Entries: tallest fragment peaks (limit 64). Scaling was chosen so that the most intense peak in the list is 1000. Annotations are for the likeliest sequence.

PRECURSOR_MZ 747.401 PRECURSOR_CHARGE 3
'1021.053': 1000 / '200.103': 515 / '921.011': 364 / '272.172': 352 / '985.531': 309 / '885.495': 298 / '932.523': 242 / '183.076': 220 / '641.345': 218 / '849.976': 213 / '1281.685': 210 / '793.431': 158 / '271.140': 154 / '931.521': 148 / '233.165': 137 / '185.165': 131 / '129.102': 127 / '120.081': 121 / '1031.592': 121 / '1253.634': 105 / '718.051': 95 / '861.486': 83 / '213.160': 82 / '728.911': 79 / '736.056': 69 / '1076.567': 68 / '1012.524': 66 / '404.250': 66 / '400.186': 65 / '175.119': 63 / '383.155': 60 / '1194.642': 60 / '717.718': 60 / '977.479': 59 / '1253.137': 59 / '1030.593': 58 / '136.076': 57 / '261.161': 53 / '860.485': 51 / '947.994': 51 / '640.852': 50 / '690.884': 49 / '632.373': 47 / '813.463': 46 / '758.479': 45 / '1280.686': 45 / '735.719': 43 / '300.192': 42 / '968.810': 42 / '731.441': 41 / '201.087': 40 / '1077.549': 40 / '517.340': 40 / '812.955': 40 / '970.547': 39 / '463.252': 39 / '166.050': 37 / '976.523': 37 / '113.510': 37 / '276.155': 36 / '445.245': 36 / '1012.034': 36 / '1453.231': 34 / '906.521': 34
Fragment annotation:
m/z 276.155: y2
m/z 404.250: y3
m/z 517.340: y4
m/z 758.479: y7
m/z 728.911: y14(2+)
m/z 793.431: y15(2+)
m/z 849.976: y16(2+)
m/z 885.495: y17(2+)
m/z 921.011: y18(2+)
m/z 985.531: y19(2+)
m/z 1021.053: y20(2+)
m/z 200.103: b2
m/z 271.140: b3
m/z 400.186: b4
m/z 129.102: y1-H2O
m/z 976.523: y19-H2O(2+)
m/z 1076.567: y21-NH3(2+)
m/z 183.076: b2-NH3
m/z 383.155: b4-NH3
m/z 201.087: internal AE
Possible identities:
* AQAEAALEAARAEAEGLALKEK: very strong, 99%
Modifications: none; Chemical formula: C95H162N28O34; Calculated mass: 2239.1808 Da; Explained intensity: 52%; Bonds covered: 11 of 21; From protein: Band 7 protein (Amuc_1175, B2URB5); Taxon: Akkermansia muciniphila; Observed mass: 2239.181 Da; Order not shown by the fragments: A1-Q2, A9-E15, G16-A18, E21-K22
Apparently also in the isolation window: LVSYVAEVLEKSR, 2+, precursor 746.92. Ions: y1 175.119, b2 213.160, b3 300.192, y5 632.373, y6 731.441, y7 860.485, y8 931.521, y9 1030.593, y11 1280.686

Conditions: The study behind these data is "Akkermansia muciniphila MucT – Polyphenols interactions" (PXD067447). The sample material stems from Akkermansia muciniphila ATCC BAA-835. The sample: strain: MucT (ATCC BAA-835); material: cells; medium: basal medium; treatment: vehicle control; time: 12 h. The protease used was trypsin. Spectra from Orbitrap Exploris 480, fragmentation method HCD.